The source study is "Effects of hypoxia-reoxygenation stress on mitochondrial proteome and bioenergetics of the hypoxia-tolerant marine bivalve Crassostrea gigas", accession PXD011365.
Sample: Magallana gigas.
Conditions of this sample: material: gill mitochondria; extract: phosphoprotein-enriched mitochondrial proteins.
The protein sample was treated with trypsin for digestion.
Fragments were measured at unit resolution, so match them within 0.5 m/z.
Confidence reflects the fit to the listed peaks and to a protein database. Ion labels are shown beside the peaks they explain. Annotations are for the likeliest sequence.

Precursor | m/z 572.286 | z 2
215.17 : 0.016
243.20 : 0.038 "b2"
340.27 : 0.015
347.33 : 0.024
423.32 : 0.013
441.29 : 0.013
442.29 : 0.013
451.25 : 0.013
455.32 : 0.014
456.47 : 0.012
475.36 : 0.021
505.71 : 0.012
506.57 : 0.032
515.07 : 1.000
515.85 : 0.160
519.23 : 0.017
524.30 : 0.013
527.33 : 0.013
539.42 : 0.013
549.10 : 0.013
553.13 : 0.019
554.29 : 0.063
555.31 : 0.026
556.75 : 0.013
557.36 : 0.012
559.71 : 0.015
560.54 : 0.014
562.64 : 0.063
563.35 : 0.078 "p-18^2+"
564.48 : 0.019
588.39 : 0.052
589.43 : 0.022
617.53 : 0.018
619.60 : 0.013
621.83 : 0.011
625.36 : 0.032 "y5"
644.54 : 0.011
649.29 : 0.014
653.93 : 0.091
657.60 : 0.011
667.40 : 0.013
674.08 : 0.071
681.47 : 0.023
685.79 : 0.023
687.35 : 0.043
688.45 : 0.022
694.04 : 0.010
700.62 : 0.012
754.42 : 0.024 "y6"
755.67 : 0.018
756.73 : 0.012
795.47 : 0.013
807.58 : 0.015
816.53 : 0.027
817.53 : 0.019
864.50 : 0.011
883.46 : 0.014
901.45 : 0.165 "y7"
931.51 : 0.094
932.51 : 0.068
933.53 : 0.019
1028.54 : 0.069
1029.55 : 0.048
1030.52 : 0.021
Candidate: IEFETTFTR
Posterior probability: 0.99
Modifications: none
Elemental formula: C52H78N12O17
Monoisotopic mass: 1142.5608 Da
Share of listed intensity explained: 12%
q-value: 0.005
Taxon: Magallana gigas
Precursor neutral mass: 1142.557 Da
Residues the ladder does not order: I1-E2, T5-R9